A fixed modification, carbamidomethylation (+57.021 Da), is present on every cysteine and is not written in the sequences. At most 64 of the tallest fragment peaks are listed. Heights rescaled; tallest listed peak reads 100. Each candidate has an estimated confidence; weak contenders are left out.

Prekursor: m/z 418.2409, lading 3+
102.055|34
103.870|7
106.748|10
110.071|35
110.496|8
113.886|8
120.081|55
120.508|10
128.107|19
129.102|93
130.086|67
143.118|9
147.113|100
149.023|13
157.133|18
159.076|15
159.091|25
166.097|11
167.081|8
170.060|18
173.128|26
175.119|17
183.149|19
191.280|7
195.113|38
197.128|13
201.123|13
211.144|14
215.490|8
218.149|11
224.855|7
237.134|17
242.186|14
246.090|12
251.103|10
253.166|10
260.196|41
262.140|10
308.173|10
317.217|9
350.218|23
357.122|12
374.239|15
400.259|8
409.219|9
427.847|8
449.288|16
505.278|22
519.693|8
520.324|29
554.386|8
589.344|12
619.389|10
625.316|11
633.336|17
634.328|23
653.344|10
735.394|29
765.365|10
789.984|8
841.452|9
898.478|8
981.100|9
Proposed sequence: LVHVAVEMNLK
P(correct): 99%
Elemental formula: C56H97N15O15S; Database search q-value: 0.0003; From protein: ATP-dependent RNA helicase DDX54 (Ddx54, Q8K4L0); Neutral mass: 1251.701 Da; Order not fixed by the main ion series: L1-H3
Peak annotations:
y1 +K	147.113
y2 +L	260.196
y3 +N	374.239
y4 +M	505.278
y5 +E	634.328
b3 +LVH	350.218
b4 +V	449.288
b5 +A	520.324
b6 +V	619.389
y1-H2O	129.102
y1-NH3	130.086
y2-H2O	242.186
int HVA	308.173
E immonium	102.055
H immonium	110.071

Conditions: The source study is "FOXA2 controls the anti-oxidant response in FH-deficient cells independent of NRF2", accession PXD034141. Taxonomy: Mus musculus. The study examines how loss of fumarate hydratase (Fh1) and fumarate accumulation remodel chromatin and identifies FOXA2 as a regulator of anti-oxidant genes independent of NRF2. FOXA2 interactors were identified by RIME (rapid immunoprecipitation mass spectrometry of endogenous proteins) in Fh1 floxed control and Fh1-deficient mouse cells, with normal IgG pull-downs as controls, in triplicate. Sample conditions: strain: Fh1-/- clone 1 cell line; material: cells; genotype: Fh1 knockout; time: 48 hours culture; extract: RIME immunoprecipitation, on-bead tryptic digest. Proteolysis was carried out with trypsin. These are HCD spectra acquired on Q Exactive HF.